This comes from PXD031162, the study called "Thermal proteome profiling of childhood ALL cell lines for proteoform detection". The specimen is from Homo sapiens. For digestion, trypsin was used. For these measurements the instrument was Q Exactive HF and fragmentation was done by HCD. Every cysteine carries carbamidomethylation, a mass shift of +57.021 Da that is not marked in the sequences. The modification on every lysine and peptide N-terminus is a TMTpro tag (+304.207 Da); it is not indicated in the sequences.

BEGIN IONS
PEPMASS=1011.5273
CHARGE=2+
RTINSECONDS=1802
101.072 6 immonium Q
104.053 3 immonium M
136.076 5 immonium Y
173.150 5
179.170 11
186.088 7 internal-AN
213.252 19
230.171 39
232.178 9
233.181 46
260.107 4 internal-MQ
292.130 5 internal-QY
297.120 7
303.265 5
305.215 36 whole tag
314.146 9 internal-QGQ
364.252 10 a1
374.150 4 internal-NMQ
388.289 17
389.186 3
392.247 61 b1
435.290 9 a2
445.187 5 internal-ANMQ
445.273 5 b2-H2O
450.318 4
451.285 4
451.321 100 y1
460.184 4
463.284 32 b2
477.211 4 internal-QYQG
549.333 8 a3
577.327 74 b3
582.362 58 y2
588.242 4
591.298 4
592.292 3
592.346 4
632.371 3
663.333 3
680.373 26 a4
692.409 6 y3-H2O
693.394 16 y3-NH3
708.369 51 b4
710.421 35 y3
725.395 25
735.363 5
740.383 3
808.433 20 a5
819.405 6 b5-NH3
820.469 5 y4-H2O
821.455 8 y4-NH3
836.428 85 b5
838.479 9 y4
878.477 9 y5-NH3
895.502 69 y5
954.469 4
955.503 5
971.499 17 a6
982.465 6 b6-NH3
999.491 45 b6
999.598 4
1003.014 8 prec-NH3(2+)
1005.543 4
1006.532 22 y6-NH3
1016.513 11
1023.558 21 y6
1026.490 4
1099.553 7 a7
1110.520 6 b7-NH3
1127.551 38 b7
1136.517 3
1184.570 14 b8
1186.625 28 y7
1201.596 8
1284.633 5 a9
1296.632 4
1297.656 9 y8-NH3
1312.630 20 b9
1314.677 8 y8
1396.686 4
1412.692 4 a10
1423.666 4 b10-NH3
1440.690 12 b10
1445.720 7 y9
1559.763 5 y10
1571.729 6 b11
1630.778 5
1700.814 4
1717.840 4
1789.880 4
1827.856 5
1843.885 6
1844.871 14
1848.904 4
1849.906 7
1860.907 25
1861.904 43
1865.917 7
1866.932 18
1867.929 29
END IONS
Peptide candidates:
  SANMQYQGQQMK (confidence 0.99)
Mods: only the fixed ones
Calculated mass: 2021.0320 Da
Bonds covered: 11 of 11
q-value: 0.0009
Cleavage: one end was not made by the enzyme
Residues whose order the peaks leave open: none